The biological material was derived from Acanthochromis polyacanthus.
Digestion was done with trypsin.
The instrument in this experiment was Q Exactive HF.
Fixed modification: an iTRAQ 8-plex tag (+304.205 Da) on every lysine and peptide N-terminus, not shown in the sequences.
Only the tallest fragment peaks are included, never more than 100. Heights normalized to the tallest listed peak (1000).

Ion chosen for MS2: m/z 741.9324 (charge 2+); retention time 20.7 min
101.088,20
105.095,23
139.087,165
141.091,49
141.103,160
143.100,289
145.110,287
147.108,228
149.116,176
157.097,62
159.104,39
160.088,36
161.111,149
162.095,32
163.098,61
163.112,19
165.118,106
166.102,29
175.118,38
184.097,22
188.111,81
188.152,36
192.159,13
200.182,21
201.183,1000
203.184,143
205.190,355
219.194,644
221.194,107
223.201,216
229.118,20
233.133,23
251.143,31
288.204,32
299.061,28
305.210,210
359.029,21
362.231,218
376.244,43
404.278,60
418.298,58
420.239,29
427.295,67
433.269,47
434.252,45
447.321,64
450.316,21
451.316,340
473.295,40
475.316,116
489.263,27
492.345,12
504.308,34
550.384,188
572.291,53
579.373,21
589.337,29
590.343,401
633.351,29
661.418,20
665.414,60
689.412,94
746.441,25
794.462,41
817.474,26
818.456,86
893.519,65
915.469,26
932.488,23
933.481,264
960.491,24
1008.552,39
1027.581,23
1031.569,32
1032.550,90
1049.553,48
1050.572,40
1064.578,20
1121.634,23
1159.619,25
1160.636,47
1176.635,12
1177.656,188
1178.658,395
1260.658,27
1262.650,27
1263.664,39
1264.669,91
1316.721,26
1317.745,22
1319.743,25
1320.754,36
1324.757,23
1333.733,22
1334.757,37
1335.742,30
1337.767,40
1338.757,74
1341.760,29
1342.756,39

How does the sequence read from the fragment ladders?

The precursor sits at m/z 741.9324 with charge 2+, so the neutral mass is 1481.850 Da.

y fragments, read from the C-terminus, starting with one water and one proton (19.018):
y1 451.316: +432.298 = K(+304.21)
y2 550.384: +99.068 = V
y3 665.414: +115.030 = D
y4 794.462: +129.048 = E
y5 893.519: +99.057 = V
y6 1008.552: +115.033 = D
y7 1121.634: +113.082 = L/I
Between the last y ion and the whole peptide (MH+): 361.22 = G with the terminal +304.21

From a start of one proton (1.007), the b ions read from the N-terminal end:
b1 362.231: +361.224 = G with the terminal +304.21
b2 475.316: +113.085 = L/I
b3 590.343: +115.027 = D
b4 689.412: +99.069 = V
b5 818.456: +129.044 = E
b6 933.481: +115.025 = D
b7 1032.550: +99.069 = V
Gap from the last b ion to MH+ - H2O: 432.30 = K(+304.21)

This spectrum was matched to GLDVEDVK, which has a computed mass of 1481.855 Da. Caveat: nothing in these steps tells L from I.

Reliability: 0.99
Peak assignments: 590.343: b(3); 451.316: y(1); 933.481: b(6); 362.231: b(1); 305.210: whole tag; 550.384: y(2); 475.316: b(2); 689.412: b(4); 1032.550: b(7); 818.456: b(5); 893.519: y(5); 447.321: a(2); 665.414: y(3); 794.462: y(4); 1008.552: y(6); 915.469: b(6)-H2O; 1121.634: y(7); 661.418: a(4)